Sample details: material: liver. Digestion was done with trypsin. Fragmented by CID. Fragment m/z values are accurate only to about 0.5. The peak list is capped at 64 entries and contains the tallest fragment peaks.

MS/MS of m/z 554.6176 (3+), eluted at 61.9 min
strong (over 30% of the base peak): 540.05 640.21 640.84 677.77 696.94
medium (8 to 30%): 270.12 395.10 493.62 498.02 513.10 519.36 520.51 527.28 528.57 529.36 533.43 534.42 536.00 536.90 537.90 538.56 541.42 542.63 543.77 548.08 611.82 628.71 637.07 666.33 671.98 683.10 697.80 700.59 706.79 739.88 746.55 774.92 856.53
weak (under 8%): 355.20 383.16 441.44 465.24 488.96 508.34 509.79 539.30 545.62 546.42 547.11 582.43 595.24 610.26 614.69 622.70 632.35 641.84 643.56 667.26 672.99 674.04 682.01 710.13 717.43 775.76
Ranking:
1. LGVLGFFSTGDQH[+57.0215]AR - low, 40%
2. LGVLGFFSTGD[+57.0215]QHAR - very low, 30%
Same sequence; the site is what is uncertain.
Neutral mass: 1660.831 Da
Peak labels, assuming the first: y12^2 = 696.94; y11^2 = 640.21; y10^2 or b12^2 = 611.82; y14^2 = 774.92; y13^2 = 746.55; b3 = 270.12; y9^2 = 538.56; y5-NH3 = 666.33; b11^2 = 548.08; b4 = 383.16